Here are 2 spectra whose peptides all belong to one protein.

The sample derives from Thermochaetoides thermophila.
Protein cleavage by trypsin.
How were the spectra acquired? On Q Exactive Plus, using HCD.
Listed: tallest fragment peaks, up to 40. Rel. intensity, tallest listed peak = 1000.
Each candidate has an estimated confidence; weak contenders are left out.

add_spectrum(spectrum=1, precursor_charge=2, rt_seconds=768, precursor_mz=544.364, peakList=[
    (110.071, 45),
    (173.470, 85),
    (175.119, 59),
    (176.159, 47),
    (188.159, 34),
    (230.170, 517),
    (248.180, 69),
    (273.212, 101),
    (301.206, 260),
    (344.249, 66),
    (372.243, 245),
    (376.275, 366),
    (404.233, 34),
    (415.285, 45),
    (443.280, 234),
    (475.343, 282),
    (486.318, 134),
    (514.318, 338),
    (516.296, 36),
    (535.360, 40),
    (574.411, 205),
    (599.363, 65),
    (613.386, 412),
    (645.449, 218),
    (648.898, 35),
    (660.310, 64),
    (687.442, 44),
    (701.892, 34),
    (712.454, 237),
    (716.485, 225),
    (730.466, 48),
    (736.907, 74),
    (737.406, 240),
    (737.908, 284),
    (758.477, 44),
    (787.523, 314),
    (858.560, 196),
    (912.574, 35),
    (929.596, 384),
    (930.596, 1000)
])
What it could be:
  [TMT6plex]-AAAAVVK[TMT6plex] (99%)
Fragment ions: y1 (376.275) | y2 (475.343) | y3 (574.411) | y4 (645.449) | y5 (716.485) | y6 (787.523) | b1 (301.206) | b2 (372.243) | b3 (443.280) | b4 (514.318) | b5 (613.386) | b6 (712.454) | a1 (273.212) | a2 (344.249) | a3 (415.285) | parent-18(2+) (535.360) | whole tag (230.170)

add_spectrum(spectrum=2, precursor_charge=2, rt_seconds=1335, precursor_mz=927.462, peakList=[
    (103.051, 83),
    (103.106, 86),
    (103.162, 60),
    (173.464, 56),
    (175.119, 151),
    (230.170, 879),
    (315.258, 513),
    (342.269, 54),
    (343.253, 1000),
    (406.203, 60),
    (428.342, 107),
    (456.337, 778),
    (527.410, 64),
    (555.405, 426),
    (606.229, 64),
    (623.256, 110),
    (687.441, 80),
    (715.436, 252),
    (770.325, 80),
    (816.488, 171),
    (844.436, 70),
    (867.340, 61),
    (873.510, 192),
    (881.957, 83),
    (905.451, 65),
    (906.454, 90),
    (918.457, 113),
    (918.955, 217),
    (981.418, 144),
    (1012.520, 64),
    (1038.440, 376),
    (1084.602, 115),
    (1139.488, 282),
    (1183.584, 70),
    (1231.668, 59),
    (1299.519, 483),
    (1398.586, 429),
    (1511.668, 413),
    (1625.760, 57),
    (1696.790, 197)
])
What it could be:
  [TMT6plex]-IIVC[Carbamidomethyl]TGPNFGC[Carbamidomethyl]GSSR (99%)
Fragment ions: y1 (175.119) | y4 (406.203) | y6 (623.256) | y7 (770.325) | y9 (981.418) | y10 (1038.440) | y11 (1139.488) | y12 (1299.519) | y13 (1398.586) | y14 (1511.668) | b1 (343.253) | b2 (456.337) | b3 (555.405) | b4 (715.436) | b5 (816.488) | b6 (873.510) | b8 (1084.602) | b9 (1231.668) | y6-17 (606.229) | y8-17 (867.340) | a1 (315.258) | a2 (428.342) | a3 (527.410) | a4 (687.441) | parent-18(2+) (918.457) | parent-17(2+) (918.955) | whole tag (230.170)

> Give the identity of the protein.
3-isopropylmalate dehydratase (CTHT_0030240, G0S3Q4, Chaetomium thermophilum).

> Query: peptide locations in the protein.
AAAAVVK (370-376), IIVCTGPNFGCGSSR (614-628).

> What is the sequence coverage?
Out of 783 residues, 22; that is 3%.